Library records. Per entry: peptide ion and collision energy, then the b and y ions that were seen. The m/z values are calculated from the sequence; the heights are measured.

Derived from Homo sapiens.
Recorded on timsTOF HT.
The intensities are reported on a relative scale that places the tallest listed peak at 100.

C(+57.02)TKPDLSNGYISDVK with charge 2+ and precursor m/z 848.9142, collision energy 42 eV
peak 246.181 44 y2+
peak 262.086 50 b2+
peak 361.208 86 y3+
peak 390.181 61 b3+
peak 448.240 29 y4+
peak 602.260 100 b5+
peak 715.344 54 b6+
peak 724.388 34 y6+
peak 781.409 28 y7+
peak 982.484 44 y9+
peak 1095.568 48 y10+
peak 1136.504 40 b10+
peak 1210.595 34 y11+
peak 1307.648 54 y12+
peak 1336.620 25 b12+

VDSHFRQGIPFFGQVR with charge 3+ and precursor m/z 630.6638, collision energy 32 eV
peak 425.732 33 y7++
peak 439.194 25 b4+
peak 459.267 20 y4+
peak 464.225 29 b8++
peak 520.767 24 b9++
peak 606.336 100 y5+
peak 642.828 45 b11++
peak 726.399 74 y12++
peak 753.404 41 y6+
peak 850.457 45 y7+
peak 895.958 30 y15++
peak 963.541 27 y8+
peak 1040.527 20 b9+

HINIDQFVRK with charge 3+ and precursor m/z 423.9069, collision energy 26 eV
peak 303.214 53 y2+
peak 365.193 47 b3+
peak 402.282 92 y3+
peak 478.277 63 b4+
peak 549.351 64 y4+
peak 562.304 80 b9++
peak 566.827 61 y9++
peak 593.304 100 b5+
peak 677.409 30 y5+
peak 792.436 41 y6+
peak 905.520 34 y7+

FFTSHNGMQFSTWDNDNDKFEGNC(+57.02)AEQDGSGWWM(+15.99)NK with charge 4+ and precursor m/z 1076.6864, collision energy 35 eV
peak 408.191 65 y3+
peak 491.216 64 y8++
peak 548.729 60 y9++
peak 594.270 57 y4+
peak 677.280 100 y11++
peak 693.301 53 b12++
peak 780.350 28 y5+
peak 792.814 40 y13++
peak 837.371 36 y6+
peak 878.346 58 y15++
peak 924.403 59 y7+
peak 981.425 36 y8+
peak 1016.402 59 y17++
peak 1072.924 87 b18++
peak 1080.449 37 y18++
peak 1096.452 33 y9+
peak 1194.984 53 y20++
peak 1210.505 29 b20++
peak 1224.510 78 y10+
peak 1353.553 39 y11+
peak 1367.032 82 y23++
peak 1460.072 59 y24++
peak 1690.668 36 b29++

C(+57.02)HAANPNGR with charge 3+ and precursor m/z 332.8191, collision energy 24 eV
peak 222.122 44 y4++
peak 232.140 61 y2+
peak 298.097 100 b2+
peak 346.183 44 y3+
peak 369.134 64 b3+
peak 440.171 52 b4+
peak 443.236 70 y4+
peak 554.214 29 b5+

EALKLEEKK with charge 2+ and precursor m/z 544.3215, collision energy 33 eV
peak 404.250 100 y3+
peak 533.293 72 y4+
peak 555.350 56 b5+
peak 646.377 100 y5+
peak 684.393 44 b6+
peak 774.472 51 y6+
peak 813.435 44 b7+
peak 887.556 53 y7+
peak 941.530 61 b8+
peak 958.593 52 y8+

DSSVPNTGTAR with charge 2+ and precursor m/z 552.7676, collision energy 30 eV
peak 389.167 6 b4+
peak 404.225 7 y4+
peak 505.273 7 y5+
peak 619.316 20 y6+
peak 716.369 100 y7+
peak 815.437 20 y8+
peak 902.469 6 y9+

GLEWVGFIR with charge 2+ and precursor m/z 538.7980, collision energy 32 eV
peak 288.203 11 y2+
peak 300.155 9 b3+
peak 435.271 10 y3+
peak 486.235 8 b4+
peak 492.293 75 y4+
peak 585.303 9 b5+
peak 591.361 77 y5+
peak 777.441 100 y6+
peak 789.393 4 b7+
peak 906.483 31 y7+

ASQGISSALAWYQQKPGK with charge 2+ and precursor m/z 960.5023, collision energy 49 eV
peak 301.187 80 y3+
peak 344.156 100 b4+
peak 429.282 50 y4+
peak 557.341 56 y5+
peak 685.399 34 y6+
peak 702.342 80 b8+
peak 815.426 53 b9+
peak 848.462 77 y7+
peak 886.463 41 b10+
peak 1034.542 70 y8+
peak 1072.542 47 b11+
peak 1105.579 34 y9+
peak 1218.663 77 y10+
peak 1376.732 52 y12+
peak 1463.764 36 y13+

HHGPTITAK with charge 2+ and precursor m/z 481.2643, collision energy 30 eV
peak 218.150 5 y2+
peak 275.125 41 b2+
peak 319.198 26 y3+
peak 332.147 18 b3+
peak 429.199 14 b4+
peak 432.282 5 y4+
peak 530.247 25 b5+
peak 533.329 5 y5+
peak 630.382 24 y6+
peak 643.331 20 b6+
peak 687.404 100 y7+
peak 744.379 11 b7+
peak 815.416 7 b8+
peak 824.462 48 y8+